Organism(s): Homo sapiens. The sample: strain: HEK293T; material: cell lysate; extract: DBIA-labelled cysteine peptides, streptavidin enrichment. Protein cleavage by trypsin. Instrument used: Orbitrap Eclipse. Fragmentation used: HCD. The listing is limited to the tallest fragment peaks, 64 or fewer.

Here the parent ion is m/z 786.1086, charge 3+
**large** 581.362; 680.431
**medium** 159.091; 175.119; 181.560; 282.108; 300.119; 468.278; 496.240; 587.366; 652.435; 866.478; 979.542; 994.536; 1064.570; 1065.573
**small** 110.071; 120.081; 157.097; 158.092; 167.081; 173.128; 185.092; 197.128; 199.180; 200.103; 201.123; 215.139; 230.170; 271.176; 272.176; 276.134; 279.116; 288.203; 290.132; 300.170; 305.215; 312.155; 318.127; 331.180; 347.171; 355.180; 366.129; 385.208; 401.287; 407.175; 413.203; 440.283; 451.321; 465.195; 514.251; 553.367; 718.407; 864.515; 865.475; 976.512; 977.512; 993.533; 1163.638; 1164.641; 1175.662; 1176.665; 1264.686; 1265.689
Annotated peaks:
  120.08 imm F
  157.10 internal-PS-CO
  158.09 y1-NH3
  159.09 imm W
  167.08 internal-PS-H2O
  173.13 internal-TV-CO
  175.12 y1
  185.09 internal-PS
  197.13 internal-VP
  200.10 internal-AQ
  201.12 internal-TV
  215.14 internal-IT
  271.18 y2-NH3
  272.18 internal-WI-CO
  276.13 internal-QF
  279.12 internal-FM
  282.11 internal-PSD-H2O
  288.20 y2
  290.13 internal-MW-CO
  300.12 internal-PSD
  300.17 internal-WI
  305.22 intact tag
  318.13 internal-MW
  347.17 internal-AQF
  401.29 y3
  407.18 internal-QFM
  413.20 internal-PSDI
  440.28 a1
  465.20 internal-FMW
  468.28 b1
  514.25 internal-PSDIT
  553.37 a2
  581.36 b2
  587.37 y4
  652.44 a3
  680.43 b3
  718.41 y5
  864.52 b5
  865.48 y6
  976.51 y7-NH3
  977.51 y7-NH3 isotope
  979.54 b6
  993.53 y7
  1064.57 y8
  1163.64 y9
  1175.66 b8-H2O
  1176.67 b8-H2O isotope
  1264.69 y10
Best hit: [TMTpro]-YLVPSDITVAQFMWIIR [0.99]
Calculated mass: 2355.2986 Da
Error: +2.3 ppm
Matched intensity: 78%
Cleavages seen: 15 of 16
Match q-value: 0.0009
Observed mass: 2355.304 Da
Stretches of unproven order: P4-S5